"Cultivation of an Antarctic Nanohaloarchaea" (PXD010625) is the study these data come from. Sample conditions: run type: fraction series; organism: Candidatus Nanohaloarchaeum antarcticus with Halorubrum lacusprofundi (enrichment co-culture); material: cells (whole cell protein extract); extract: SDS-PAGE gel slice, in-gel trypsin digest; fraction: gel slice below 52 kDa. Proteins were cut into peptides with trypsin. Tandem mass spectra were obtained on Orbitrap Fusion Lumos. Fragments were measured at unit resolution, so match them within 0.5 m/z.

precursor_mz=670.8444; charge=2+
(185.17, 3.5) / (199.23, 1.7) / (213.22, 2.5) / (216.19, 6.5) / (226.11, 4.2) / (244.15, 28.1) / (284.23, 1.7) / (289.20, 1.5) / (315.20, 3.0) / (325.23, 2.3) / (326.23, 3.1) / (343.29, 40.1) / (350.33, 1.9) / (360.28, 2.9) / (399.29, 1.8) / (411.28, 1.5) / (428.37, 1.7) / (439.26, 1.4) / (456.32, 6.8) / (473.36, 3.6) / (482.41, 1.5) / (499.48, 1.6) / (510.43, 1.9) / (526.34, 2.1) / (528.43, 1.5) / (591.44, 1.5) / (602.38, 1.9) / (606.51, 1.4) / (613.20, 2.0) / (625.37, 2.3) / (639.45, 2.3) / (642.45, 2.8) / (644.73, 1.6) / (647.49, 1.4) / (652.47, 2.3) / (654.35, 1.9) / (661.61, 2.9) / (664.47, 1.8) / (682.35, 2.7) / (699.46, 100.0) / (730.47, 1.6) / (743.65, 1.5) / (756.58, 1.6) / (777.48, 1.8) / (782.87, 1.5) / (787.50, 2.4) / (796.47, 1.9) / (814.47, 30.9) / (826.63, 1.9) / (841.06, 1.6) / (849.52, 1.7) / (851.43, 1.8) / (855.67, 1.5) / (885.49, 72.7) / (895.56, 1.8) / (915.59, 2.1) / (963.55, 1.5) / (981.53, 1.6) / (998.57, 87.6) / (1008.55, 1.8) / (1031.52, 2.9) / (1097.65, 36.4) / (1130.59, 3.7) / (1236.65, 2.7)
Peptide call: NEVIADPEIAGGR - firm
Mods: none; Calculated monoisotopic mass: 1339.6732 Da; Error: +0.8 ppm; Intensity explained: 82%; Bonds covered: 7 of 12; Neutral mass: 1339.674 Da; Order not shown by the fragments: N1-E2, P7-E8, A10-R13
Fragment assignments: {"y7": 699.46, "y10": 998.57, "y9": 885.49, "b3": 343.29, "y11": 1097.65, "y8": 814.47, "b2": 244.15, "a2": 216.19, "b2-H2O": 226.11, "y5": 473.36, "b3-NH3": 326.23, "a3": 315.20, "y4": 360.28, "b6": 642.45, "y7-NH3": 682.35, "b3-H2O": 325.23, "b6-NH3": 625.37}